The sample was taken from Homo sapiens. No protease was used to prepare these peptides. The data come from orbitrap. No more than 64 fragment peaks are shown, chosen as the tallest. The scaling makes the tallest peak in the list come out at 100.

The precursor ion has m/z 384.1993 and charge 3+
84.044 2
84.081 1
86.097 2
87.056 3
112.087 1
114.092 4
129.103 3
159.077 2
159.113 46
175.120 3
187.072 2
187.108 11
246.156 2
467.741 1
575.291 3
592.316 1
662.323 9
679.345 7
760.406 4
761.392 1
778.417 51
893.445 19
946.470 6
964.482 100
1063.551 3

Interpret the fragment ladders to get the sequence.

For the precursor at m/z 384.1993 in charge state 3+, the neutral mass is 1149.576 Da.

Take water plus a proton (19.018) as the start and read the y series from the C-terminus:
y1 175.120: +156.102 = R
y ion 592.316: +417.196 = a gap of unknown composition
y ion 679.345: +87.029 = S
y ion 778.417: +99.072 = V
y ion 893.445: +115.028 = D
y ion 964.482: +71.037 = A
y ion 1063.551: +99.069 = V
From: last y ion; to: whole peptide (MH+); difference: 87.03 = S

Reading, N- to C-terminus: SVADVS(417.196 Da)R (unresolved stretches are given as masses).

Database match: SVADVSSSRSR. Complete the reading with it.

417.196 = SSRS (calculated 417.197)
The whole peptide comes to 1149.574 Da, against 1149.576 measured.

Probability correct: 0.99
Assignments:
y9	964.48
y7	778.42
a2	159.11
y8	893.45
b2	187.11
y6-NH3	662.32
y6	679.35
y9-H2O	946.47
y7-H2O	760.41
y1	175.12
y5-NH3	575.29
y10	1063.55
internal AD	187.07
internal AD-CO	159.08
imm R-NH3	112.09
y7-NH3	761.39
y5	592.32